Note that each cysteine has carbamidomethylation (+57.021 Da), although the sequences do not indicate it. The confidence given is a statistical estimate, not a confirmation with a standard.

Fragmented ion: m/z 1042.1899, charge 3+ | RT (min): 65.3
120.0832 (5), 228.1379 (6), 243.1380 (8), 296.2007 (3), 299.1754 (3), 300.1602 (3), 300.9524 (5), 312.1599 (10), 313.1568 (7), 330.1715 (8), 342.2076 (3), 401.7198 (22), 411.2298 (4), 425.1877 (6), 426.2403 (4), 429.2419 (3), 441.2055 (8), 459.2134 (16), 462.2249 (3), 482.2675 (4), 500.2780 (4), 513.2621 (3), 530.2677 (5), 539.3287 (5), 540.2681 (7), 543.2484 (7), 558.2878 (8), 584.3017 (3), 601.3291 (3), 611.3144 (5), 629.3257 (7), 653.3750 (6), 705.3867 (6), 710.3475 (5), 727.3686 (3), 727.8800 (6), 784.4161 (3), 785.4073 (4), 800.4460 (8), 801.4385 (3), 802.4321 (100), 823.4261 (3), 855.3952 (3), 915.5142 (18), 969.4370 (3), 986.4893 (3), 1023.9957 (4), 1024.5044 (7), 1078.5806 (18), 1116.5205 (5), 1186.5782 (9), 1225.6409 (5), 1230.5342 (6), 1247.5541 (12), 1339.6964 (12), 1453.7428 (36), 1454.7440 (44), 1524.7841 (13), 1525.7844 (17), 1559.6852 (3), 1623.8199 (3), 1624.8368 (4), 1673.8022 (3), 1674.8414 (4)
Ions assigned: 802.43 y8+, 401.72 y8++, 915.51 y9+ +L, 1078.58 y10+ +Y, 1225.64 y11+ +F, 1339.70 y12+ +N, 228.14 b2+ +IN, 299.18 b3+ +A, 543.25 b5+ +ED, 855.40 b8+ +PTN, 969.44 b9+ +N, 1116.52 b10+ +F, 1247.55 b11+ +M, 1559.69 b15+, 785.41 y8-NH3+, 1230.53 b11-NH3+, 313.16 internal PTN, 425.19 internal NFY, 426.24 internal PSAGL, 539.33 internal PSAGLI, 120.08 F immonium
What it could be:
1. INAEDPTNNFMPSAGLINFYLPPGGYGVR	90%
Mods: none | Monoisotopic mass: 3123.5124 Da | Explained intensity: 45% | Backbone bonds with an ion: 13 of 28 | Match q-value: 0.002 | Protein: Biotin carboxylase (accC, A0A2X0Q9Z0) | Protein positions: 340-368 | Organism: Brochothrix thermosphacta | Order taken from the database: I1-N2, E4-D5, P6-N8, P12-G15, P22-R29

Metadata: Sample details: material: bacterial cells; medium: meat simulation medium; time: exponential growth phase. Protease: trypsin. For these measurements the instrument was Q Exactive HF-X and fragmentation was done by HCD.